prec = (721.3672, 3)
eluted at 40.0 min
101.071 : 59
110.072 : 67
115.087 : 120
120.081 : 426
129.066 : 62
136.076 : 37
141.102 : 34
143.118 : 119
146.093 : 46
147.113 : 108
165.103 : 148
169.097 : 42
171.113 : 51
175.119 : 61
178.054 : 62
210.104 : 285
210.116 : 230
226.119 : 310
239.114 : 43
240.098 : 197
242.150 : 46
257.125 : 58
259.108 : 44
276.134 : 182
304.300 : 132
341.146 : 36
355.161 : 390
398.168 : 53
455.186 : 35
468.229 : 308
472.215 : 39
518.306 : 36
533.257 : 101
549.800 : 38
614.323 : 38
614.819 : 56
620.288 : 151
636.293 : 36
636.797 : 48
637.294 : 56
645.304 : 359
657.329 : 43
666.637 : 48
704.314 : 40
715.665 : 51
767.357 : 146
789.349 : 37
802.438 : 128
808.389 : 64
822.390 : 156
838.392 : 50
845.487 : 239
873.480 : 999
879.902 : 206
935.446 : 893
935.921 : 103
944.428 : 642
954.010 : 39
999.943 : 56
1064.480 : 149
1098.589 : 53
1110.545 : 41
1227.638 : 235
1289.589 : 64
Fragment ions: 147.113 y1; 533.257 y5; 620.288 y6; 767.357 y7; 838.392 y8; 935.446 y9; 468.229 y9 2+; 1064.480 y10; 1289.589 y12; 645.304 y12 2+; 802.438 b8; 873.480 b9; 1098.589 b11; 549.800 b11 2+; 1227.638 b12; 614.323 b12 2+; 636.293 y12-H2O 2+; 636.797 y12-NH3 2+; 845.487 a9; 129.066 int. GA; 141.102 int. AP-CO; 169.097 int. AP; 226.119 int. PQ; 355.161 int. PQE; 101.071 imm(Q); 120.081 imm(F); 614.819 b12 2+ 13C; 637.294 y12-NH3 2+ 13C
Best candidate: SRLSLSTGAPQEPAFSGEEAK
How sure: 0.90
Mods: none; Formula: C92H148N26O34; From protein: Lysine-specific demethylase 4B (KDM4B, O94953); Location: 1036-1056; Taxon: Homo sapiens

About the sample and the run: Source species: Homo sapiens. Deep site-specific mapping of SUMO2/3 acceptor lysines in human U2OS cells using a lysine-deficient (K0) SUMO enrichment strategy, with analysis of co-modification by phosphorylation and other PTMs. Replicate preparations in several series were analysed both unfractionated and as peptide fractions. Experimental condition: strain: U2OS; material: cells; method: Q Exactive HF; fraction: F3. Protease used: trypsin. Tandem mass spectra were obtained by HCD.